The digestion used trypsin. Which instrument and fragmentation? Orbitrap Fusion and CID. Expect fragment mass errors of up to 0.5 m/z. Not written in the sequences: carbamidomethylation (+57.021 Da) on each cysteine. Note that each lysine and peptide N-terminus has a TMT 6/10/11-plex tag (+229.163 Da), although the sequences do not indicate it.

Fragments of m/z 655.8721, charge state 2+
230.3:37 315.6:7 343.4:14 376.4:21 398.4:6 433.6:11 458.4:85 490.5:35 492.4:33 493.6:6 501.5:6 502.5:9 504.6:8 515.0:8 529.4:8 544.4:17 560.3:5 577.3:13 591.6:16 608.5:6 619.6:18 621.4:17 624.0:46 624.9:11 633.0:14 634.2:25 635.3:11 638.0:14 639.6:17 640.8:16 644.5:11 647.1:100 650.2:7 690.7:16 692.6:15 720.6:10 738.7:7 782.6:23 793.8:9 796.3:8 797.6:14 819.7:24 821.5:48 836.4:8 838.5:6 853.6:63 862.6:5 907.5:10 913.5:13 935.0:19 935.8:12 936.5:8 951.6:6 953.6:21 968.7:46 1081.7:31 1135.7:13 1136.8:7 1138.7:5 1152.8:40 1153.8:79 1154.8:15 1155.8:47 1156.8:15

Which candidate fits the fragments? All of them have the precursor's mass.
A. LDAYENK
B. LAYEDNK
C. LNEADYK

A, namely LDAYENK. Matching b and y ions: 12 for A, 7 for B and 4 for C.

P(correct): 0.99
Marked peaks: precursor-18^2 = 647.1 | b2 = 458.4 | y5 = 853.6 | b5 = 821.5 | y6 = 968.7 | y2 = 490.5 | y4 = 782.6 | y1 = 376.4 | y3 = 619.6 | b4 = 692.6 | b1 = 343.4 | b6 = 935.8 | b3 = 529.4 | a1 = 315.6 | y6-17 = 951.6 | a3 = 501.5